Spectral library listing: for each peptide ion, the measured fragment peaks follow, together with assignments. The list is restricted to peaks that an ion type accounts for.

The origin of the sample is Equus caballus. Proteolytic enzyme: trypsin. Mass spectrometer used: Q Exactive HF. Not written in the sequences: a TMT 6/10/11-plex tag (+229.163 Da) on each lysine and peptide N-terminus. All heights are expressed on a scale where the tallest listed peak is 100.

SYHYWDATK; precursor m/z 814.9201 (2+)
110.072 = 30% <imm. H>, 136.076 = 4% <imm. Y>, 230.170 = 100% <cleaved tag>, 273.134 = 8% <internal YH-CO>, 289.207 = 12% <a1>, 301.129 = 18% <internal YH>, 317.202 = 43% <b1>, 376.275 = 38% <y1>,
452.270 = 25% <a2>, 462.255 = 5% <b2-H2O>, 464.193 = 4% <internal YHY>, 477.323 = 21% <y2>, 480.266 = 47% <b2>, 548.360 = 67% <y3>, 589.329 = 35% <a3>, 602.235 = 4% <internal HYWD>,
617.324 = 66% <b3>, 663.387 = 32% <y4>, 752.392 = 16% <a4>, 780.388 = 35% <b4>, 805.923 = 4% <parent-H2O++>, 849.466 = 45% <y5>, 938.472 = 7% <a5>, 966.466 = 9% <b5>,
1012.530 = 39% <y6>, 1081.494 = 36% <b6>, 1149.589 = 15% <y7>, 1152.532 = 8% <b7>, 1253.577 = 3% <b8>, 1312.654 = 6% <y8>
Estimated confidence: confident

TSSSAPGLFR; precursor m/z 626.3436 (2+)
112.087 = 12% <imm. R-NH3>, 120.081 = 39% <imm. F>, 155.081 = 16% <internal PG>, 157.108 = 5% <y1-H2O>, 158.093 = 21% <y1-NH3>, 175.119 = 100% <y1>, 230.170 = 68% <cleaved tag>, 268.165 = 14% <internal PGL>,
303.223 = 10% <a1>, 305.161 = 25% <y2-NH3>, 322.187 = 6% <y2>, 331.218 = 19% <b1>, 415.234 = 6% <internal PGLF>, 418.247 = 7% <b2>, 477.286 = 5% <a3>, 505.282 = 10% <b3>,
564.318 = 7% <a4>, 572.319 = 28% <y5-NH3>, 574.302 = 7% <b4-H2O>, 589.346 = 21% <y5>, 592.313 = 25% <b4>, 617.339 = 13% <parent-H2O++>, 635.356 = 17% <a5>, 645.337 = 6% <b5-H2O>,
660.382 = 6% <y6>, 663.351 = 56% <b5>, 747.414 = 9% <y7>, 817.425 = 40% <b7>, 834.445 = 8% <y8>, 902.512 = 10% <a8>, 921.478 = 28% <y9>, 930.509 = 20% <b8>
Estimated confidence: confident

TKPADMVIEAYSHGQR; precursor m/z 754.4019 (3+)
110.072 = 56% <imm. H>, 136.076 = 10% <imm. Y>, 158.092 = 4% <y1-NH3>, 175.119 = 31% <y1>, 225.098 = 4% <internal SH>, 230.170 = 65% <cleaved tag>, 331.218 = 7% <b1>, 344.741 = 11% <b2++>,
360.199 = 7% <y3>, 428.786 = 6% <b4++>, 486.300 = 100% <b5++>, 497.258 = 8% <y4>, 551.820 = 46% <b6++>, 584.290 = 12% <y5>, 601.354 = 41% <b7++>, 657.896 = 16% <b8++>,
688.477 = 4% <b2>, 722.418 = 19% <b9++>, 747.353 = 12% <y6>, 748.738 = 6% <parent-NH3+++>, 757.935 = 10% <b10++>, 818.389 = 22% <y7>, 947.433 = 28% <y8>, 966.004 = 4% <y15++>,
971.594 = 9% <b5>, 1060.517 = 27% <y9>, 1102.634 = 6% <b6>, 1159.587 = 7% <y10>, 1201.703 = 5% <b7>, 1290.626 = 20% <y11>, 1573.742 = 13% <y14>
Estimated confidence: confident

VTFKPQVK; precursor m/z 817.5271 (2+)
230.170 = 100% <cleaved tag>, 301.243 = 20% <a1>, 329.238 = 24% <b1>, 376.275 = 27% <y1>, 402.291 = 2% <a2>, 430.286 = 15% <b2>, 467.809 = 3% <b4++>, 475.344 = 11% <y2>,
505.334 = 2% <internal FK>, 529.360 = 5% <y5++>, 549.359 = 3% <a3>, 577.354 = 9% <b3>, 580.365 = 5% <b6++>, 594.381 = 5% <y6-NH3++>, 602.894 = 3% <y6++>, 603.400 = 5% <y3>,
606.381 = 5% <internal TFK>, 629.900 = 3% <b7++>, 653.418 = 11% <y7++>, 700.455 = 72% <y4>, 808.529 = 3% <parent-H2O++>, 809.026 = 6% <parent-NH3++>, 906.617 = 15% <a4>, 934.612 = 36% <b4>,
1057.713 = 9% <y5>, 1159.723 = 7% <b6>, 1204.782 = 5% <y6>, 1230.798 = 3% <a7>, 1258.794 = 6% <b7>, 1305.829 = 15% <y7>
Estimated confidence: confident

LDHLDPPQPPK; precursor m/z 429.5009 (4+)
110.072 = 20% <imm. H>, 167.118 = 3% <internal PP-CO>, 195.113 = 3% <internal PP>, 213.087 = 2% <internal DP>, 226.119 = 5% <internal PQ>, 230.170 = 61% <cleaved tag>, 237.168 = 9% <y2++>, 285.694 = 17% <y3++>,
298.173 = 10% <b3++>, 315.259 = 3% <a1>, 323.171 = 10% <internal PPQ>, 343.254 = 4% <b1>, 354.715 = 3% <b4++>, 376.275 = 79% <y1>, 403.224 = 5% <b5-H2O++>, 412.229 = 100% <b5++>,
458.281 = 18% <b2>, 460.755 = 22% <b6++>, 473.328 = 72% <y2>, 567.344 = 3% <a3>, 570.381 = 18% <y3>, 595.340 = 20% <b3>, 708.424 = 4% <b4>, 823.450 = 31% <b5>
Estimated confidence: confident